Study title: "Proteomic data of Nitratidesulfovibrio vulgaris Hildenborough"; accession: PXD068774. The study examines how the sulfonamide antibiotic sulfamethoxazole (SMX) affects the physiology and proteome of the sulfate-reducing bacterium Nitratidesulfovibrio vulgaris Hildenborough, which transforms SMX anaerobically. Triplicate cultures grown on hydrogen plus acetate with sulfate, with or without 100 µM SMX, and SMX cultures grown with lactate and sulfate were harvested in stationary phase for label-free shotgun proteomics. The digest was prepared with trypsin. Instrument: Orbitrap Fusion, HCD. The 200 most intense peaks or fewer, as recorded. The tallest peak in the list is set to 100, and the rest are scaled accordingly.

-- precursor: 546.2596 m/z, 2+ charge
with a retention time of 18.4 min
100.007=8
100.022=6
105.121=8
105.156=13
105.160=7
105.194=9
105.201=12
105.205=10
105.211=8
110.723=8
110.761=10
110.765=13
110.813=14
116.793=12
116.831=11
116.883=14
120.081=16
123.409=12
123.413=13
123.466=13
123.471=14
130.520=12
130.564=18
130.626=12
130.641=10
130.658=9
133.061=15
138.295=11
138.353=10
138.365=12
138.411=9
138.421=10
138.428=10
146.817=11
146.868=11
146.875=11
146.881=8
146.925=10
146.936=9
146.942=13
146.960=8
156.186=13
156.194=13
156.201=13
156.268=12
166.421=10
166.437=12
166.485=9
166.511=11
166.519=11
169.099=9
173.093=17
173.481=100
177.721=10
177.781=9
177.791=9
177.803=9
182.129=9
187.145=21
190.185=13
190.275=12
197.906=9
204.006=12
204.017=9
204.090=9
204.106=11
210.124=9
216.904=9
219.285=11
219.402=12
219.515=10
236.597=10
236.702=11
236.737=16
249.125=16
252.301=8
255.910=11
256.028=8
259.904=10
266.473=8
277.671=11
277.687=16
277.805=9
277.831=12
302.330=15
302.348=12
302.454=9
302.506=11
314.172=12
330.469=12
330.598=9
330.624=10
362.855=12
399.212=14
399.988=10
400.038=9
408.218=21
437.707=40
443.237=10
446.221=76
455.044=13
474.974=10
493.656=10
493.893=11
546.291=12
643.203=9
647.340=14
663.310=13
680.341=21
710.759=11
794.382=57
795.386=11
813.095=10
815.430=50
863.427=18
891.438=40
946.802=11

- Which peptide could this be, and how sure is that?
  EAPNYRVEN, 0.98

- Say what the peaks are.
  * 133.061 = y1
* 680.341 = y5
* 794.382 = y6
* 891.438 = y7
* 446.221 = y7^2+
* 663.310 = y5-NH3
* 437.707 = y7-NH3^2+
* 173.093 = a2
* 795.386 = y6 isotope

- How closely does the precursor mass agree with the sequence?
  The mass error is +0.3 ppm, as the calculated m/z is 546.2594.

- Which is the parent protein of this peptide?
  Inosine-5'-monophosphate dehydrogenase (guaB, Q72D85), residues 477 to 485.